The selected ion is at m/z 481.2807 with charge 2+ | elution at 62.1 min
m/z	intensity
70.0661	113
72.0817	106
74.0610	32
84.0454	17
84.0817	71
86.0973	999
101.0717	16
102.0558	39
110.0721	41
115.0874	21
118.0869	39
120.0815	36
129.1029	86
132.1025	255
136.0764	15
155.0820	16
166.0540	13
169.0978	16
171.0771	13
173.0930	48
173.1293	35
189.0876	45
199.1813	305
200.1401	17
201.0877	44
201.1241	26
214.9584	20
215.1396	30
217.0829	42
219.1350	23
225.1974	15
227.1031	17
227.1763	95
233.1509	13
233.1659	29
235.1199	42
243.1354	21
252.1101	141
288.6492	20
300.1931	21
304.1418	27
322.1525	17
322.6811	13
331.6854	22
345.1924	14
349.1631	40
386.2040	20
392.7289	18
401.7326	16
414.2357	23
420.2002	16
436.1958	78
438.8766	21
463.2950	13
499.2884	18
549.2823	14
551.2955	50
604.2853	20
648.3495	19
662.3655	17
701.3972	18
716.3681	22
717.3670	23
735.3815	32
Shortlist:
1. LLSPHNPAL [high]
Mods: none | Chemical formula: C44H72N12O12 | Error: +7.9 ppm | Species: Homo sapiens | Precursor neutral mass: 960.547 Da
Assignments: Imm-P = 70.0661 | Imm-L/I = 86.0973 | Imm-H = 110.0721 | y1 = 132.1025 | PA internal = 169.0978 | LS-CO internal = 173.1293 | a2 = 199.1813 | LS internal = 201.1241 | b2 = 227.1763 | PH internal = 235.1199 | HN internal = 252.1101 | y3 = 300.1931 | SPH-H2O internal = 304.1418 | SPH internal = 322.1525 | b6-H2O^2 = 322.6811 | b6^2 = 331.6854 | PHN internal = 349.1631 | y4 = 414.2357 | HNPA internal = 420.2002 | SPHN internal = 436.1958 | y5 = 551.2955 | y6 = 648.3495 | b6 = 662.3655 | y7-H2O = 717.3670 | y7 = 735.3815

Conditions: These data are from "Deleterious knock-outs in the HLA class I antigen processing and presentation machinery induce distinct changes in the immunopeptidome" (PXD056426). Material from Homo sapiens was analysed. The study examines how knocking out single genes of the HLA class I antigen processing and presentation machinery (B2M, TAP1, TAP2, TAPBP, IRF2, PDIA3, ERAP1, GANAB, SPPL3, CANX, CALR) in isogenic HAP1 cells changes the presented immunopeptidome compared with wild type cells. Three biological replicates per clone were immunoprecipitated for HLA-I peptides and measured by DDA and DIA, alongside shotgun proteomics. Conditions of this sample: strain: HAP1; material: cultured cells; extract: HLA class I immunopeptides (W6/32 immunoprecipitation). Which protease was used? None; the peptides were measured undigested. Instrument used: Q Exactive HF. Fragmentation used: HCD.